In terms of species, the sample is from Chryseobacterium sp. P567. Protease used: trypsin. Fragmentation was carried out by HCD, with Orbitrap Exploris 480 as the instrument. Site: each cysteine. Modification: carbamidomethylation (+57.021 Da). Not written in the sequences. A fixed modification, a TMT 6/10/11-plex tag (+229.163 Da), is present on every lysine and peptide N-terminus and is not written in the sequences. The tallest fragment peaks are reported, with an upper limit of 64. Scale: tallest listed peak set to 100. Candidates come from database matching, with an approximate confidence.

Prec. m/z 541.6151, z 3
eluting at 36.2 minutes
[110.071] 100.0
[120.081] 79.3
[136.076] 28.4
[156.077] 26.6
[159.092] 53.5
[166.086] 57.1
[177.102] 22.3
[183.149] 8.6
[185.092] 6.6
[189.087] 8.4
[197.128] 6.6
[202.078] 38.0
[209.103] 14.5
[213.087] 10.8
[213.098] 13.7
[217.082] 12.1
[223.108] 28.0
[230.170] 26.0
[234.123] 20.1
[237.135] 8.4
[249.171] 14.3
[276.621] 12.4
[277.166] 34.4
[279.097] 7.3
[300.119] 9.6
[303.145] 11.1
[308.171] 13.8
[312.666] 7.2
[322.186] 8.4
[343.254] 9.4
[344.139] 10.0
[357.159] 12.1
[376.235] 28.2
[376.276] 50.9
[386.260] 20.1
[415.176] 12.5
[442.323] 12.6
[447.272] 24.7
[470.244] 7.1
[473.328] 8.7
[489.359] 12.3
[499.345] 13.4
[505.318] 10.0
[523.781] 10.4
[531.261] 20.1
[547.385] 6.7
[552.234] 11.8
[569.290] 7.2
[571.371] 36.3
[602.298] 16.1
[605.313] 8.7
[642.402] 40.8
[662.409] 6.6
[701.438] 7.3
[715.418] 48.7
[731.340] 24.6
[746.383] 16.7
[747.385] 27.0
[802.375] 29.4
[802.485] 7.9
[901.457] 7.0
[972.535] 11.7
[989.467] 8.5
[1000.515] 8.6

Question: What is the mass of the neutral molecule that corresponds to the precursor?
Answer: First m/z − 1.00728, then × 3: 1621.823 Da.

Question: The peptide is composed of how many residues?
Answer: It has 13 residues.

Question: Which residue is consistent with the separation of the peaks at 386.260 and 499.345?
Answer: The difference is 113.085, which corresponds to leucine or isoleucine (L/I), residue mass 113.084.

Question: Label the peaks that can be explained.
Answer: immonium H (110.071); immonium W (159.092); b5 (715.418); y1 (156.077); cleaved tag (230.170); b2 (386.260); internal-AVH (308.171); y2 (213.098); b3 (499.345); y4 (415.176); y5^2 (276.621); y5 (552.234); b7 (972.535); y3 (344.139)

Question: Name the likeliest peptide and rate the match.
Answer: {"GVITDWAVHAMGH": "99%"}

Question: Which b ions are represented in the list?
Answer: b2, b3, b5 and b7.

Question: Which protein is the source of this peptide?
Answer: Iron-containing alcohol dehydrogenase (EU348_09480, A0A411DM07, Chryseobacterium indologenes), residues 258 to 270; the same sequence is also encoded elsewhere (other genes: 5).

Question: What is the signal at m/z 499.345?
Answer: For m/z 499.345, the assignment is b3: the first 3 residues (GVI), charge 1+.